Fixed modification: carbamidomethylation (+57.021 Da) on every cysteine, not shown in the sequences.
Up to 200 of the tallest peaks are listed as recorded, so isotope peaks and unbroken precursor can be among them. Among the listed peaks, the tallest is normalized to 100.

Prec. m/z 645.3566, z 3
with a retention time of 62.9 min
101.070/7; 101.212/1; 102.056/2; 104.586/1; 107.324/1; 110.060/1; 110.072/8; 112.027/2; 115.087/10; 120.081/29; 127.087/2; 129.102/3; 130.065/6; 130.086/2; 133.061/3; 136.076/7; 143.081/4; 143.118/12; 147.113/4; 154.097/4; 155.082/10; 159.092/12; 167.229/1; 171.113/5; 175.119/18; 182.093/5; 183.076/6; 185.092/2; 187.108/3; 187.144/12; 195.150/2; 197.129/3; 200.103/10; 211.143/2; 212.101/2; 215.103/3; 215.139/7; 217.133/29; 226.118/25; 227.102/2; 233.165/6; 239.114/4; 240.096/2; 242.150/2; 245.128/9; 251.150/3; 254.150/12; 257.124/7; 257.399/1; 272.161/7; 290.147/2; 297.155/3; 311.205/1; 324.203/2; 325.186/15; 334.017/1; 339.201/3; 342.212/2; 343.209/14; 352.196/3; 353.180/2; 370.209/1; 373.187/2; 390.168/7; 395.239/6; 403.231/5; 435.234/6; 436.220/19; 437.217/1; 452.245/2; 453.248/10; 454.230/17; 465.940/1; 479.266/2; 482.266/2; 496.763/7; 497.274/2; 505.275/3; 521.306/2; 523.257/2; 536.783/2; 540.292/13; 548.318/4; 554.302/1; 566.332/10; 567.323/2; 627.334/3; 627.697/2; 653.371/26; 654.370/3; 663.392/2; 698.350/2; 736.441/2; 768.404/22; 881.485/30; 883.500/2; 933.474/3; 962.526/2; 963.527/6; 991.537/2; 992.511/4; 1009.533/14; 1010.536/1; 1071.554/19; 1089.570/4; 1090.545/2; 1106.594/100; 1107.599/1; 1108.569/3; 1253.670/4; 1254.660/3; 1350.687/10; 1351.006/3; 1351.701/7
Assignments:
a1	101.07
Imm-H	110.07
Imm-F	120.08
internal GI-CO	143.12
internal GI	171.11
y1	175.12
b2-H2O	182.09
b2-NH3	183.08
internal IT-CO	187.14
internal IT-H2O	197.13
b2	200.10
internal IP	211.14
internal IT	215.14
internal PF-CO	217.13
internal PQ	226.12
b3-H2O	239.11
b3-NH3	240.10
internal QL	242.15
internal PF	245.13
internal IH	251.15
internal GIT-H2O	254.15
b3	257.12
internal GIT	272.16
y2	290.15
internal PQL	339.20
a4	342.21
b4-H2O	352.20
b4-NH3	353.18
b4	370.21
internal FPQ	373.19
y3	403.23
b5-H2O	453.25
b5-NH3	454.23
y8-NH3 2+	496.76
y8 2+	505.28
y4-NH3	523.26
y4	540.29
b6-H2O	566.33
b6-NH3	567.32
y10 2+	627.33
y5	653.37
y5 isotope	654.37
b7-H2O	663.39
internal PFPQLD	698.35
y6	768.40
y7	881.49
y8-H2O	991.54
y8-NH3	992.51
y8	1009.53
y8 isotope	1010.54
y9-NH3	1089.57
y9	1106.59
y9 isotope	1107.60
y10	1253.67
Proposed peptides:
- QAGITIPFPQLDIHIDR	0.99
PTMs: none | Elemental formula: C88H140N24O25 | Calculated mass: 1933.0421 Da | Precursor error: +3.0 ppm | Cleavages seen: 13 of 16 | Neutral mass: 1933.048 Da

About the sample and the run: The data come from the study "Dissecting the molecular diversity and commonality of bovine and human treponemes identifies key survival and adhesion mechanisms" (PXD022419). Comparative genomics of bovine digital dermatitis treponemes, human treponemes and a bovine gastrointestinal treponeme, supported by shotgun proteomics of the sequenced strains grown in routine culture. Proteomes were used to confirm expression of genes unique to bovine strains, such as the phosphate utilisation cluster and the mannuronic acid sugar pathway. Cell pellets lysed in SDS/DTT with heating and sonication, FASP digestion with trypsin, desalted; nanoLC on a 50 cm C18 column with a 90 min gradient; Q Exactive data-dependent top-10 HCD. The sample: organism: Treponema pedis; material: cell pellet. Protein digestion was performed with trypsin. Measurements were performed with Q Exactive as the instrument.